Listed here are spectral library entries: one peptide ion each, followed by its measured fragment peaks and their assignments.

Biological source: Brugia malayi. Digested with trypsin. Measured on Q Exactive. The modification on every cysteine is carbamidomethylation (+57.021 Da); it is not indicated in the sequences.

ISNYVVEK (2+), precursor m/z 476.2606
102.055	11	immonium E
107.049	6	?
110.072	9	?
115.051	7	?
115.087	6	?
117.066	13	?
120.081	53	?
127.087	9	?
129.102	44	y1-H2O
130.086	27	y1-NH3
136.076	62	immonium Y
141.102	11	?
143.081	6	?
145.061	14	?
147.113	42	y1
155.118	14	?
157.061	13	?
158.092	13	?
171.149	8	?
173.128	52	a2
174.087	7	?
175.119	17	?
183.113	6	b2-H2O
185.055	8	?
186.124	12	?
187.107	6	?
200.139	20	?
201.123	41	b2
202.082	100	?
217.082	9	?
225.042	8	?
229.118	10	?
232.093	5	?
233.092	8	?
235.108	6	?
235.144	15	?
240.134	12	?
248.160	8	?
250.119	30	?
255.145	9	?
258.145	29	y2-H2O
263.139	13	?
276.155	28	y2
278.114	23	?
320.124	11	?
330.108	5	?
337.150	7	?
365.145	58	int SNY
375.223	23	y3
377.182	17	int NYV
419.191	9	?
431.930	5	?
446.202	5	?
464.213	12	int SNYV
474.292	11	y4
478.231	7	b4
607.272	7	?
637.352	6	y5
690.336	5	?
722.376	6	?
723.370	5	?
751.395	18	y6
820.418	6	y7-H2O
838.430	56	y7
Confidence: 99%

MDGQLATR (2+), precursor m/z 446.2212
101.072	2	immonium Q
102.056	1	?
104.054	19	immonium M
112.088	1	immonium R-NH3
120.081	1	?
126.055	1	?
129.067	1	?
129.103	2	?
130.087	1	?
136.076	1	?
147.113	2	?
149.045	20	?
150.045	3	?
157.134	2	?
158.093	2	y1-NH3
167.056	22	?
168.055	7	?
173.092	1	?
173.130	2	?
174.059	2	?
175.120	4	y1
185.129	1	?
186.088	1	?
199.181	3	?
201.070	5	?
201.087	1	?
201.124	2	?
219.081	6	a2
223.064	3	?
224.064	2	?
225.044	9	?
226.043	7	?
227.023	1	?
227.176	2	?
247.076	10	b2
276.168	3	y2
286.010	1	?
303.113	1	?
304.097	2	b3
321.124	2	?
324.988	4	?
325.988	7	?
341.018	4	?
342.019	13	?
342.998	4	?
343.998	7	?
347.205	11	y3
356.072	2	?
359.029	33	?
360.030	100	?
430.090	21	?
432.155	2	b4
437.216	2	precursor-H2O++
460.289	10	y4
588.347	2	y5
628.341	2	y6-NH3
645.370	19	y6
665.293	2	?
688.403	1	?
706.328	1	?
717.371	1	?
743.370	2	y7-NH3
760.397	23	y7
770.378	1	?
Confidence: 99%

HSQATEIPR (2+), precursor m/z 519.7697
101.071	2	immonium Q
102.055	8	immonium E
105.066	2	?
110.071	100	immonium H
112.087	2	immonium R-NH3
115.087	2	?
120.081	2	?
129.102	3	?
136.076	6	?
138.066	2	?
140.082	3	?
149.045	3	?
152.082	5	?
155.081	2	?
158.092	4	y1-NH3
167.055	6	?
175.119	12	y1
179.092	3	?
180.077	3	?
195.087	2	?
197.103	6	a2
200.102	2	int QA
201.087	2	?
207.087	2	b2-H2O
216.098	5	int SQ
225.098	15	b2
231.097	3	int TE
255.145	12	y2-NH3
269.124	2	int SQA-H2O
272.171	8	y2
281.050	3	?
284.123	2	?
287.135	2	int SQA
299.061	18	?
303.178	2	?
305.135	5	?
344.975	4	?
353.158	2	b3
359.027	2	?
374.214	2	?
385.255	7	y3
415.036	2	?
416.035	2	?
472.203	2	?
488.256	5	?
499.213	2	?
510.764	24	precursor-H2O++
514.297	2	y4
550.226	2	?
585.287	2	?
595.302	3	?
603.284	9	?
615.344	4	y5
656.324	3	?
665.252	2	?
686.381	9	y6
702.351	4	?
727.360	3	?
797.415	2	y7-NH3
814.440	12	y7
831.392	2	?
856.403	5	?
901.472	25	y8
911.455	4	?
Confidence: 99%

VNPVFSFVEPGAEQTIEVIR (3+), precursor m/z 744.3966
101.071	7	immonium Q
102.055	27	immonium E
103.054	7	?
115.087	10	?
120.081	71	immonium F
127.086	18	int PG-CO
129.102	8	?
130.065	9	?
141.102	9	?
155.081	35	int PG
169.097	14	?
169.133	56	int PV-CO
175.119	45	y1
186.123	9	a2
195.076	10	?
197.092	17	b2-NH3
197.128	33	int PV
198.123	7	?
201.123	8	int VE-CO
207.112	9	int FS-CO
209.091	12	?
212.103	12	int NP
214.118	47	b2
215.138	7	int TI
226.118	34	int PGA
229.117	11	int VE
235.107	16	int FS
238.118	8	?
240.097	14	int EQ-H2O
243.133	9	int IE
258.107	14	int EQ
288.202	13	y2
309.155	14	?
311.170	30	b3
316.165	10	?
327.165	14	?
344.196	21	int PVF
355.160	23	int EPGA
387.269	15	y3
410.237	12	b4
413.216	13	?
431.227	15	int PVFS
466.191	9	?
483.218	11	int PGAEQ
516.313	41	y4
550.300	8	?
557.305	7	b5
597.824	10	y11-H2O++
598.323	10	y11-H2O++ 13C
606.831	100	y11++
629.395	20	y5
644.333	7	b6
730.442	46	y6
791.403	9	b7
806.401	7	?
858.500	34	y7
891.478	7	?
987.541	20	y8
1019.516	14	b9
1058.581	10	y9
1115.601	13	y10
1116.604	16	y10 13C
1212.653	54	y11
1341.687	12	y12
Confidence: 99%